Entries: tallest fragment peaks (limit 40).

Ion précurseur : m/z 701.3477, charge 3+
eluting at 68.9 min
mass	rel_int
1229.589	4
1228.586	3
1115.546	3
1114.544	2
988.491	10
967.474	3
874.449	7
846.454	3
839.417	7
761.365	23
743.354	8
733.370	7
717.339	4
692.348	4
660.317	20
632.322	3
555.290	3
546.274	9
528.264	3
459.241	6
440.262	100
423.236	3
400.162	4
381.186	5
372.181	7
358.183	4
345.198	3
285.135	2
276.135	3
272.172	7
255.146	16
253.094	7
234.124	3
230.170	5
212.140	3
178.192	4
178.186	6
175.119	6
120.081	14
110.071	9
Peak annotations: 110.07 immonium H, 120.08 immonium F, 175.12 y1, 230.17 intact tag, 253.09 internal-HD, 255.15 y2-NH3, 272.17 y2, 276.14 internal-FQ, 285.14 internal-FH, 345.20 b1, 400.16 internal-FHD, 423.24 y4-NH3, 440.26 y4, 459.24 b3, 528.26 b4-H2O, 546.27 b4, 555.29 y5, 632.32 a5, 660.32 b5, 692.35 y6, 733.37 a6, 743.35 b6-H2O, 761.37 b6, 839.42 y7, 846.45 a7, 874.45 b7, 967.47 y8, 988.49 b8, 1114.54 y9, 1228.59 y10
Interpretation: [TMT6plex]-N[Deamidated]GGSNTLNFQFHDPAPR 0.99
Modifications: a TMT 6/10/11-plex tag on the N-terminus and deamidation on N1; Elemental formula: C89[13C]4H137N26[15N]O29; Precursor mass error: +1.6 ppm; Matched intensity: 88%; Backbone bonds with an ion: 14 of 16; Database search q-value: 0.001; Protein match: Vinexin (SORBS3, O60504); Residues: 40-56; Taxon: Homo sapiens

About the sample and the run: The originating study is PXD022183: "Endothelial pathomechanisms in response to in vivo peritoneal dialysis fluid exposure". Organism of origin: Homo sapiens. Digestion protease: trypsin. Mass spectrometer: Q Exactive. Fragmentation method: HCD.